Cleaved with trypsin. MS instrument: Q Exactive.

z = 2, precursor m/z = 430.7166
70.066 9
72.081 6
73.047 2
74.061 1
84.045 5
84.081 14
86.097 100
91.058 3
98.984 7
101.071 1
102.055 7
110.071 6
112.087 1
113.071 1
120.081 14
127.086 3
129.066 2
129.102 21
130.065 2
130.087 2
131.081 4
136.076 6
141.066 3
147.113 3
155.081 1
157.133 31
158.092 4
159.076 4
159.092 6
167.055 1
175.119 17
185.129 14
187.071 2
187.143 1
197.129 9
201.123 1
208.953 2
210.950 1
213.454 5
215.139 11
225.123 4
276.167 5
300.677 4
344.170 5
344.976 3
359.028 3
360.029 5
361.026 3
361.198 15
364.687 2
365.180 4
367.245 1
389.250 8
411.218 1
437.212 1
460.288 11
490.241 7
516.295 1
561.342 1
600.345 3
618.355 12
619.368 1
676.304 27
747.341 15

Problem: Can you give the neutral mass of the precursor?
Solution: The value is 859.419 Da, the product of (m/z − 1.00728) and 2.

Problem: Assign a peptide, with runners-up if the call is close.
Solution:
1) LAGEEWR: 0.98

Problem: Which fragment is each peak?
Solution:
E-H2O immonium	84.045
L/I immonium	86.097
int. AG-CO	101.071
E immonium	102.055
R-NH3 immonium	112.087
int. AG	129.066
a2	157.133
y1-NH3	158.092
int. GE-CO	159.076
W immonium	159.092
y1	175.119
b2	185.129
int. GE	187.071
y2-NH3	344.170
y2	361.198
y3	490.241
y5	676.304
y6	747.341

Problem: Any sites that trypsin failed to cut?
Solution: The peptide contains none.

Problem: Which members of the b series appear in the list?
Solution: b2.

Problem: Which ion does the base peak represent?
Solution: m/z 86.097 is identified as L/I immonium, representing the immonium ion of leucine or isoleucine.

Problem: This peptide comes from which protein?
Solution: HMG box domain-containing protein (DPMN_122294, A0A9D4JQ96), residues 134 to 140; number of other genes with the same peptide: 1.